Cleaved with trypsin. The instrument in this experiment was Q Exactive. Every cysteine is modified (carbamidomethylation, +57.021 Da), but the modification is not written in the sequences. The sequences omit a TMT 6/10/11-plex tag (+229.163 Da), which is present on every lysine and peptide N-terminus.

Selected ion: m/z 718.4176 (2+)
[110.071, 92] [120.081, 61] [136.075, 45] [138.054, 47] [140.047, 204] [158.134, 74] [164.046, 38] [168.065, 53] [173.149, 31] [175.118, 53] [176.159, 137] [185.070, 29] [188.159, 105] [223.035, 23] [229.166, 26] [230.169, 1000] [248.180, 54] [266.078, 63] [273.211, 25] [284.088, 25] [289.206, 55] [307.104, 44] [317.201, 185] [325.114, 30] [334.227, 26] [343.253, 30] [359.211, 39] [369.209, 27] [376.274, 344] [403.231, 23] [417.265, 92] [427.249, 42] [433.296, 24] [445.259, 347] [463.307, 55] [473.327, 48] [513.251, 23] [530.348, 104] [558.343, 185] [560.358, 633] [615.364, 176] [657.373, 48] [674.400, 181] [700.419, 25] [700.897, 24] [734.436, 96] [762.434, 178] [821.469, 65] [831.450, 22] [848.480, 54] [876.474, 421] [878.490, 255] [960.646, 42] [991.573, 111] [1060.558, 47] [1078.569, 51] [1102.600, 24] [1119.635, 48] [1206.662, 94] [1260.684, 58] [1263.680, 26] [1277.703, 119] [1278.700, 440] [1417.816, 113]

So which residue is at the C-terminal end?
K = lysine.

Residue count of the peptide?
9 residues long.

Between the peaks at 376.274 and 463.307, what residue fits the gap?
The two peaks differ by 87.033; this matches serine (S), residue mass 87.032.

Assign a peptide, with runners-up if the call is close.
SQLGFNPSK (secure, 99%)

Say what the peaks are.
y1 (376.274), y2 (463.307), y3 (560.358), y4 (674.400), y5 (821.469), y6 (878.490), y7 (991.573), y8 (1119.635), b1 (317.201), b2 (445.259), b3 (558.343), b4 (615.364), b5 (762.434), b6 (876.474), b8 (1060.558), y4-NH3 (657.373), y8-NH3 (1102.600), b2-H2O (427.249), a1 (289.206), a2 (417.265), a3 (530.348), a5 (734.436), a6 (848.480), Imm-F (120.081), cleaved tag (230.169)

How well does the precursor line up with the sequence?
The calculated m/z is 718.4191, so the error is -2.1 ppm.